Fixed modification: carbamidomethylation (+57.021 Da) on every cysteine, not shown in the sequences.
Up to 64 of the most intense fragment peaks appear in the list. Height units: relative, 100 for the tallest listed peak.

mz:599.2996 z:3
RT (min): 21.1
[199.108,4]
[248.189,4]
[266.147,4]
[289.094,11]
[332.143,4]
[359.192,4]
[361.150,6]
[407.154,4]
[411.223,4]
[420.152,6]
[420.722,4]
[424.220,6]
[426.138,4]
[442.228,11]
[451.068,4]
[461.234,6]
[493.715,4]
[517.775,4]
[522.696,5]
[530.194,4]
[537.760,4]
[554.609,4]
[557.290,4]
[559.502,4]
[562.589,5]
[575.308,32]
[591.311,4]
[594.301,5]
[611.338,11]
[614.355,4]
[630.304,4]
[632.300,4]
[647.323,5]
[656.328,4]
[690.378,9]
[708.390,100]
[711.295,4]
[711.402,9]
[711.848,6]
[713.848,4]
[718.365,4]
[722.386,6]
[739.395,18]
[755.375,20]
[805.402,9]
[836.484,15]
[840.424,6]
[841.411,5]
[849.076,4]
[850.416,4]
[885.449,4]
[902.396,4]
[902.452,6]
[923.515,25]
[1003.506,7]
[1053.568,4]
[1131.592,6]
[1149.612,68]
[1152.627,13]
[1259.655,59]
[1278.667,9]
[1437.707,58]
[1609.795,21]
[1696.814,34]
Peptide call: VSTACQPESKPSIYTK
Probability correct: 0.99
Theoretical neutral mass: 1794.8822 Da | Cleavages seen: 9 of 15 | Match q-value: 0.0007 | Protein match: Vitellogenin 3, phosvitinless (vtg3, A0A6P6KWK8)
Fragment assignments:
- 289.094: internal CQ
- 359.192: b4
- 411.223: y3
- 420.152: internal STAC
- 442.228: internal PESK
- 517.775: y9-H2O++
- 575.308: y10++
- 611.338: y5
- 690.378: y6-H2O
- 708.390: y6
- 805.402: y14++
- 836.484: y7
- 923.515: y8
- 1131.592: y10-H2O
- 1149.612: y10
- 1259.655: y11-H2O
- 1437.707: y12
- 1609.795: y14
- 1696.814: y15

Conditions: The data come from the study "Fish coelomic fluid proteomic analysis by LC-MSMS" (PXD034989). enzyme=trypsin. Mass spectrometer used: timsTOF Pro.